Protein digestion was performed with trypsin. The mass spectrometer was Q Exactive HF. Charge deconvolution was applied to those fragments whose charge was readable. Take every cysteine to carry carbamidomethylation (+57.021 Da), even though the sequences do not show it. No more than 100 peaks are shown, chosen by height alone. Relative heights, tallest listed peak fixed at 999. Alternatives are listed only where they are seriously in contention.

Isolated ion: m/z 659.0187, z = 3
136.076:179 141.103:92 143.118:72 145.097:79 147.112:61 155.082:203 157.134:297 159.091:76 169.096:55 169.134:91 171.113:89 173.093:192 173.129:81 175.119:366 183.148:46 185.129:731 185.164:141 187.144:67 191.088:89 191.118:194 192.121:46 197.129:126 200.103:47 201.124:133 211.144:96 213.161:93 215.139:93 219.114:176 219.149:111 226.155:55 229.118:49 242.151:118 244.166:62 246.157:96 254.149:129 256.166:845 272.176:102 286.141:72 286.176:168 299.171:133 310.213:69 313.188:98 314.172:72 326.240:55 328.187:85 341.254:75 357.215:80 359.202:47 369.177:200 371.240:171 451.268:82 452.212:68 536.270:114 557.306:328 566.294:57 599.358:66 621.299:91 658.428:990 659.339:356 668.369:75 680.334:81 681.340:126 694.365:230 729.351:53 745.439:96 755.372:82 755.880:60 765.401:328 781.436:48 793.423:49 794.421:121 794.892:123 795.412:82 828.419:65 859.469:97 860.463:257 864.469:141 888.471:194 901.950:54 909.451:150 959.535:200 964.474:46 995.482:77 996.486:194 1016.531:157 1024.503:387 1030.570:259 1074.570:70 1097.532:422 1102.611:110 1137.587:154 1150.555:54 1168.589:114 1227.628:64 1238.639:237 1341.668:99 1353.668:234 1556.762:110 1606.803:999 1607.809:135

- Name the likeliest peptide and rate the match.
  LAALPGVDTLCVAHGEPVR
Estimated confidence: secure

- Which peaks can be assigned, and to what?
  m/z 175.119: y1
m/z 371.240: y3
m/z 557.306: y5
m/z 694.365: y6
m/z 765.401: y7
m/z 864.469: y8
m/z 1024.503: y9
m/z 1137.587: y10
m/z 1238.639: y11
m/z 1353.668: y12
m/z 755.372: y14^2
m/z 1606.803: y15
m/z 185.129: b2
m/z 256.166: b3
m/z 157.134: a2
m/z 254.149: int PGV
m/z 369.177: int PGVD
m/z 755.880: y14^2 13C
m/z 1607.809: y15 13C

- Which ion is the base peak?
  m/z 1606.803 = y15; the last 15 residues (PGVDTLCVAHGEPVR), charge 1+.

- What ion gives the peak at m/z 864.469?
  The peak at m/z 864.469 is y8: the last 8 residues (VAHGEPVR), charge 1+.

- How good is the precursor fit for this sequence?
  The calculated m/z is 659.0192, so the error is -0.7 ppm.

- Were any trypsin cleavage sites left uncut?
  There are none.